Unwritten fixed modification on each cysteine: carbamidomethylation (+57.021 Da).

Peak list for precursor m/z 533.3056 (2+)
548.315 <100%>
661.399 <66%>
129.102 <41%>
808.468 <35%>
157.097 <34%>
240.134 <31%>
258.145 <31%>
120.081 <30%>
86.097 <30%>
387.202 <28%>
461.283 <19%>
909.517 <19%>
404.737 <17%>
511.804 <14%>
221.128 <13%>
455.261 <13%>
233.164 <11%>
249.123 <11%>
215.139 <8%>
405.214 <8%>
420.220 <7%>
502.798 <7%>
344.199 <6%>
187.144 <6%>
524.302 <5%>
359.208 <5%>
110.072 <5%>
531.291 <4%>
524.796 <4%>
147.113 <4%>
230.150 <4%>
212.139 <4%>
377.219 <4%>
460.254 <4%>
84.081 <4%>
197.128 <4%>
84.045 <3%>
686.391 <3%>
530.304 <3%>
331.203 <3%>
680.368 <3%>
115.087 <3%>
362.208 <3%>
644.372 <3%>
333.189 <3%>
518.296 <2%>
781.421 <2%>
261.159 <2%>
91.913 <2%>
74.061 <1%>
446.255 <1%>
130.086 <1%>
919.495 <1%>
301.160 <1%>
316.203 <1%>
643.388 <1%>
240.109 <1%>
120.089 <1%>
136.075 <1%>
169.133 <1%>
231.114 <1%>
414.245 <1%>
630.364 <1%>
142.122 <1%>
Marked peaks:
mz,ion
147.113,y1 +K
461.283,y4 +GRT
548.315,y5 +S
661.399,y6 +I
331.203,y6^2
808.468,y7 +F
404.737,y7^2
909.517,y8 +T
455.261,y8^2
157.097,b1 +[+43.0058]-L
258.145,b2 +T
405.214,b3 +F
518.296,b4 +I
919.495,b8
460.254,b8^2
130.086,y1-NH3
530.304,y5-H2O
531.291,y5-NH3
643.388,y6-H2O
644.372,y6-NH3
446.255,y8-H2O^2
240.134,b2-H2O
387.202,b3-H2O
129.102,a1
230.150,a2
377.219,a3
524.302,precursor-H2O^2
524.796,precursor-NH3^2
221.128,int TF-CO
231.114,int TF-H2O
233.164,int FI-CO
249.123,int TF
261.159,int FI
301.160,int SGR
344.199,int TFI-H2O
362.208,int TFI
414.245,int ISGR
74.061,imm. T
84.081,imm. K-NH3
86.097,imm. L/I
120.081,imm. F
Call: [+43.0058]-LTFISGRTK 99%
Mods: carbamylation on the N-terminus; Monoisotopic mass: 1064.5978 Da; Error: -1.1 ppm; Explained intensity: 87%; Backbone bonds with an ion: 6 of 8; From protein: Signal peptidase complex subunit 2 (SPCS2, Q15005); Location: 174-182; Species: Homo sapiens; Stretches of unproven order: G6-T8

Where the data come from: This sample is of Homo sapiens origin. Proteins were subjected to digestion with trypsin. Fragmentation was carried out by HCD.